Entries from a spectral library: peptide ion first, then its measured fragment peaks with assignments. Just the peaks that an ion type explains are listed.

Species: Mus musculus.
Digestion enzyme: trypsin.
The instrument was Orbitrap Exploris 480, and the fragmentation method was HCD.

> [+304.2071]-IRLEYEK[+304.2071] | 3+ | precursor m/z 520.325
[136.077, 100] Y immonium
[451.323, 76] y1
[557.377, 57] b2-NH3
[580.367, 57] y2
[799.506, 47] b4-NH3
[305.215, 44] cleaved tag
[743.431, 44] y3
[670.462, 36] b3-NH3
[418.301, 32] b1
[554.824, 31] b6++
[287.707, 22] b2++
[408.769, 21] b4++
[872.473, 19] y4
[562.356, 17] y2-H2O
[985.559, 12] y5
[1081.646, 11] a6 iso1
[1108.638, 11] b6
[279.192, 10] b2-NH3++
[816.531, 10] b4
[1080.646, 9] a6
[574.402, 9] b2
Reliability: 0.99

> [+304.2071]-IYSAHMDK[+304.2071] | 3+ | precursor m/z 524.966
[739.436, 100] b4
[668.399, 92] b3
[566.351, 83] y2
[697.393, 81] y3
[451.323, 74] y1
[418.302, 56] b1
[581.366, 41] b2
[305.216, 37] cleaved tag
[650.388, 32] b3-H2O
[721.427, 30] b4-H2O
[711.441, 30] a4
[136.077, 28] Y immonium
[834.455, 20] y4
[390.306, 19] a1
[438.752, 17] b5++
[417.730, 16] y4++
[269.109, 9] internal HM
[209.104, 9] internal AH
[876.497, 9] b5
[848.500, 9] a5
[561.788, 9] b7++
[640.403, 9] a3
[296.138, 5] internal SAH
[251.105, 5] internal YS
[905.485, 5] y5
Reliability: 0.99

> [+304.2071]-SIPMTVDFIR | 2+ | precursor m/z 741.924
[288.205, 100] y2
[175.120, 80] y1
[120.082, 62] F immonium
[435.275, 57] y3
[978.516, 39] y8
[392.249, 29] b1
[505.335, 29] b2
[271.179, 15] y2-NH3
[305.216, 15] cleaved tag
[158.094, 13] y1-NH3
[544.247, 11] internal PMTVD
[1048.577, 10] b7
[733.430, 10] b4
[477.339, 8] a2
[1091.600, 8] y9
[330.151, 6] internal PMT
[550.302, 6] y4
[961.485, 6] y8-NH3
[691.317, 6] internal PMTVDF
[834.479, 5] b5
[816.467, 5] b5-H2O
[418.248, 4] y3-NH3
[364.254, 4] a1
[533.275, 4] y4-NH3
[487.323, 4] b2-H2O
[649.373, 4] y5
[157.110, 3] y1-H2O
Reliability: 0.99

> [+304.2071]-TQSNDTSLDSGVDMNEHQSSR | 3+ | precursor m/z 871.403
[534.325, 100] b2
[850.429, 77] b5
[477.245, 71] y4
[614.305, 70] y5
[406.265, 68] b1
[1103.461, 60] y9
[621.357, 55] b3
[349.185, 53] y3
[1020.499, 52] b7-H2O
[857.392, 52] y7
[1039.515, 46] b7 iso1
[735.402, 46] b4
[1038.510, 45] b7
[988.433, 44] y8
[951.479, 39] b6
[175.120, 32] y1
[1346.583, 28] y12
[1259.551, 27] y11
[743.348, 26] y6
[173.130, 25] internal SL-CO
[305.217, 25] cleaved tag
[171.078, 24] internal TS-H2O
[1461.610, 24] y13
[201.125, 23] internal SL
[262.153, 21] y2
[316.153, 19] internal SLD
[1446.596, 18] y13-NH3 iso2
[317.112, 16] internal SND
[359.158, 16] internal DSGV
[603.349, 16] b3-H2O
[516.315, 16] b2-H2O
[1445.600, 15] y13-NH3 iso1
[189.088, 15] internal TS
[1202.532, 14] y10
[230.079, 14] internal ND
[552.735, 14] y9++ iso1
[1266.624, 13] b9
[1444.598, 13] y13-NH3
[417.203, 12] internal DTSL
[552.234, 11] y9++
[1086.436, 11] y9-NH3
[593.362, 11] a3
[202.084, 11] internal SN
[266.127, 10] internal HQ
[229.120, 9] internal LD
[707.406, 9] a4
[1151.595, 9] b8
Reliability: 0.99